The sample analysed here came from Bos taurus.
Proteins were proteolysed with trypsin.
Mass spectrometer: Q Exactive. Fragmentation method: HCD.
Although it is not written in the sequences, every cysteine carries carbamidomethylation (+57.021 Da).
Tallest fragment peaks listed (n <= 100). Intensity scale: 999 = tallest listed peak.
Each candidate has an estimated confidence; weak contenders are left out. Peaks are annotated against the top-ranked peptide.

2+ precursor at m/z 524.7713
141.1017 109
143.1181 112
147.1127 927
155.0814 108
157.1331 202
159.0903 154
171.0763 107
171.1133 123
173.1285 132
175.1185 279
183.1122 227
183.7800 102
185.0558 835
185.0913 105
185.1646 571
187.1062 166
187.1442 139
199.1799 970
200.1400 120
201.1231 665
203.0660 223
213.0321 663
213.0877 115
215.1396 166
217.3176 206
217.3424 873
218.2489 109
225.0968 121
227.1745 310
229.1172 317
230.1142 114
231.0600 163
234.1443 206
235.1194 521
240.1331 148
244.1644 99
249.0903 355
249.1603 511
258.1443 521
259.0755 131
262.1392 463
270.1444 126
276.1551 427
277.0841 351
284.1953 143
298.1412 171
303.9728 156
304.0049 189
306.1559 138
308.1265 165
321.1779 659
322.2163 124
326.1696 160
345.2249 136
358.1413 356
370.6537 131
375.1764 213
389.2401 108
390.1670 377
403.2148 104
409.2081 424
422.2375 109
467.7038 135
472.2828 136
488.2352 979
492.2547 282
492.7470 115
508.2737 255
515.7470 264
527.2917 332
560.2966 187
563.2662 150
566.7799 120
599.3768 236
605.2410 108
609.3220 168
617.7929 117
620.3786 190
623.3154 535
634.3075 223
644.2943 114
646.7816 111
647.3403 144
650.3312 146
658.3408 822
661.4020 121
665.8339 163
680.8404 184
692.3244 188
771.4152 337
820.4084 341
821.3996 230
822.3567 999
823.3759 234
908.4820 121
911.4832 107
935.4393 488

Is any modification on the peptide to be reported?
No modifications to list.

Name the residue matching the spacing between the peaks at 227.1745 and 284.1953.
Between the peaks lies a gap of 57.0208, matching glycine (G), for which the residue mass is 57.0215.

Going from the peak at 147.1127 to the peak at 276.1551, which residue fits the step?
The separation is 129.0424, consistent with glutamate (E) at residue mass 129.0426.

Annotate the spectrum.
147.1127 y1 | 199.1799 a2 | 227.1745 b2 | 230.1142 internal AGT | 258.1443 y2-H2O | 276.1551 y2 | 284.1953 b3 | 488.2352 y4-H2O | 563.2662 y5 | 634.3075 y6 | 822.3567 y8 | 935.4393 y9

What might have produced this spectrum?
LLGMAGTEEK
Match confidence: high, 99%
Other possibilities: none

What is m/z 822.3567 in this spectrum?
m/z 822.3567, ion y8, the last 8 residues (GMAGTEEK), charge 1+.

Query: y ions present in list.
y1, y2, y5, y6, y8 and y9.